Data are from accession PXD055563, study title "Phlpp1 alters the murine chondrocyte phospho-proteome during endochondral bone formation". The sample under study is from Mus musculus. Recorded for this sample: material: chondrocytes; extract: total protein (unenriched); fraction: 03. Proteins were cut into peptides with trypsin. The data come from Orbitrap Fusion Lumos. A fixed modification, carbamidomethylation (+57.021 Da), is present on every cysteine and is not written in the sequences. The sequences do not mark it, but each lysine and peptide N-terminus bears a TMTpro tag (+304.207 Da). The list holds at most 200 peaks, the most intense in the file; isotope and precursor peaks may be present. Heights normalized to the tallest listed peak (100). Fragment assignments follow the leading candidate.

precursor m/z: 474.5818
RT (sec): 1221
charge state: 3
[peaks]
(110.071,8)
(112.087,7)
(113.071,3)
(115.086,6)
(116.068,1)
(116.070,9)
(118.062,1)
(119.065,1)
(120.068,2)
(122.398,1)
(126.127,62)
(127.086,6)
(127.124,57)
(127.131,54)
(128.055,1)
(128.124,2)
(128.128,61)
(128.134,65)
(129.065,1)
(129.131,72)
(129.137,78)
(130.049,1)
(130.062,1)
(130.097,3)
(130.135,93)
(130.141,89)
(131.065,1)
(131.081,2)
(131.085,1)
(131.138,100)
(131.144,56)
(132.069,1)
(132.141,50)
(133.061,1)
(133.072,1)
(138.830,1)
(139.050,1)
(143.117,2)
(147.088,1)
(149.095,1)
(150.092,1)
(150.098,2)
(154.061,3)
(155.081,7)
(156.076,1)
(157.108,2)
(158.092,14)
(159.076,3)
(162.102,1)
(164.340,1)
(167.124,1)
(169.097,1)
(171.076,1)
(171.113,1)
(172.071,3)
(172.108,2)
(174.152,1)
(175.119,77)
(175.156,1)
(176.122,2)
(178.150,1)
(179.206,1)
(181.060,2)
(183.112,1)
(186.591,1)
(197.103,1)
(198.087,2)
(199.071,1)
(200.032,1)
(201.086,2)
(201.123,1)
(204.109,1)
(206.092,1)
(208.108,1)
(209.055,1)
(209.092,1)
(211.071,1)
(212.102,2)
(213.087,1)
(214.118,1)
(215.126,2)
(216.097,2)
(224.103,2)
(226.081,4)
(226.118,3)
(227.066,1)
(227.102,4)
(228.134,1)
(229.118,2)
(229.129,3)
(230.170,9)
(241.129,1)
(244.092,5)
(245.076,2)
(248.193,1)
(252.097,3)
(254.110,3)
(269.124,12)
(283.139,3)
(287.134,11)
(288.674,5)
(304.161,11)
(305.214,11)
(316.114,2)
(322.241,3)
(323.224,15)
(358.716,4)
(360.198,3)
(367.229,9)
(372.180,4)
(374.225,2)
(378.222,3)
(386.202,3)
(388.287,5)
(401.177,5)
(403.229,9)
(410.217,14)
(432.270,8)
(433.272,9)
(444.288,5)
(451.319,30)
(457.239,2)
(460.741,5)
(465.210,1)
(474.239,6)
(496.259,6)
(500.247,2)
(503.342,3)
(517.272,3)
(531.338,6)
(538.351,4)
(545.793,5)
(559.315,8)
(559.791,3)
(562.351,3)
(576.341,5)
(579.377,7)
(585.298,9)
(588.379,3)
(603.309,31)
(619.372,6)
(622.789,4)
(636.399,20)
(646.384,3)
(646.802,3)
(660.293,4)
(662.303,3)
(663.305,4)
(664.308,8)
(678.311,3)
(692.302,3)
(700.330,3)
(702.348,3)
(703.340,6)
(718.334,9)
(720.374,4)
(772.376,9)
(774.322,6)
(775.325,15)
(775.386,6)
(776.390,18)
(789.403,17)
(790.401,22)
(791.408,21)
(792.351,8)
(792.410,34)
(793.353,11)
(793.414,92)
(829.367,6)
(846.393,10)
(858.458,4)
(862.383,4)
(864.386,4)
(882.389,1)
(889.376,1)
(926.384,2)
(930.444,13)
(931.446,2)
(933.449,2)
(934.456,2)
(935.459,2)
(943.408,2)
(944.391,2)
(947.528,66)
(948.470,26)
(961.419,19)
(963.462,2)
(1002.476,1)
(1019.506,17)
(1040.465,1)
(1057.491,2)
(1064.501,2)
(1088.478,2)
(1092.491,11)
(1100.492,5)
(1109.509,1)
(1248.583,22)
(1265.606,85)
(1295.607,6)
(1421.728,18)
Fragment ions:
- 112.09: imm R-NH3
- 126.13: reporter ion
- 127.12: reporter ion
- 127.13: reporter ion
- 128.12: reporter ion
- 128.13: reporter ion
- 128.13: reporter ion
- 129.13: reporter ion
- 129.14: reporter ion
- 130.14: reporter ion
- 130.14: reporter ion
- 131.14: reporter ion
- 131.14: reporter ion
- 132.14: reporter ion
- 157.11: y1-H2O
- 158.09: y1-NH3
- 175.12: y1
- 176.12: y1+i
- 287.13: y2-NH3
- 288.67: b2²⁺
- 304.16: y2
- 305.21: tag ion
- 316.11: int. DEA
- 386.20: y3-NH3
- 403.23: y3
- 410.22: b4²⁺
- 457.24: y4-NH3
- 559.32: b2-NH3
- 559.79: b7²⁺
- 576.34: b2
- 585.30: y5-H2O
- 603.31: y5
- 700.33: y6-H2O
- 718.33: y6
- 829.37: y7-NH3
- 846.39: y7
- 943.41: y8-H2O
- 944.39: y8-NH3
- 948.47: b5
- 961.42: y8
- 1002.48: b6-NH3
- 1019.51: b6
- 1421.73: precursor
Top hit: RDQDEAVER (99%)
Modifications: only the fixed ones
Error: +0.3 ppm
Share of listed intensity explained: 56%
Protein match: Isoform C of Ras association domain-containing protein 1 (Rassf1, Q99MK9-2)
Residues: 47-55
Neutral mass: 1420.724 Da